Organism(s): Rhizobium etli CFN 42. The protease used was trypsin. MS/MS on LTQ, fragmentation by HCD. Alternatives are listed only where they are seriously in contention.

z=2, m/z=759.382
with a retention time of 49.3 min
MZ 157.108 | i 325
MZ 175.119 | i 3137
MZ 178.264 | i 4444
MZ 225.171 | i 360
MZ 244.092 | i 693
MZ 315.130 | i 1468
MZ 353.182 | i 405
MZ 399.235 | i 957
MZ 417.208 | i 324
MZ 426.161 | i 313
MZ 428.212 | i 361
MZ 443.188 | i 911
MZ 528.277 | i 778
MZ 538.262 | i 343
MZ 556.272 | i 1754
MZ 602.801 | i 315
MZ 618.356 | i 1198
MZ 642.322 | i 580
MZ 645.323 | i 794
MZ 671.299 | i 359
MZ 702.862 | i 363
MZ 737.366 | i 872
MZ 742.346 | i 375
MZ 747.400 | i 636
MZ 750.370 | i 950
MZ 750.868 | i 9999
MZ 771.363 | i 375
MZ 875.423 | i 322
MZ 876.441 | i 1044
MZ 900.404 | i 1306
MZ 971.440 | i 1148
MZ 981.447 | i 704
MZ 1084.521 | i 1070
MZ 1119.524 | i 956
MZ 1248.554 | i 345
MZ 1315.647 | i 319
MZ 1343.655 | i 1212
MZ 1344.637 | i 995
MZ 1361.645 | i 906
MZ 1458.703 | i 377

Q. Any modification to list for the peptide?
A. No modification to report.

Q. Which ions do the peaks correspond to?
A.
y_1-H2O: 157.108
y_1: 175.119
EN internal: 244.092
b_3: 399.235
y_4-NH3: 417.208
y_6: 618.356
b_5: 642.322
y_7: 747.400
prec-H2O 2+: 750.370
prec-NH3 2+: 750.868
b_6: 771.363
y_8: 876.441
b_7: 900.404
b_8: 971.440
b_9: 1084.521
y_10: 1119.524
a_12: 1315.647
b_12: 1343.655
y_12-NH3: 1344.637
y_12: 1361.645

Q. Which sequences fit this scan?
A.
1. RIENEEEAISTAR (99%)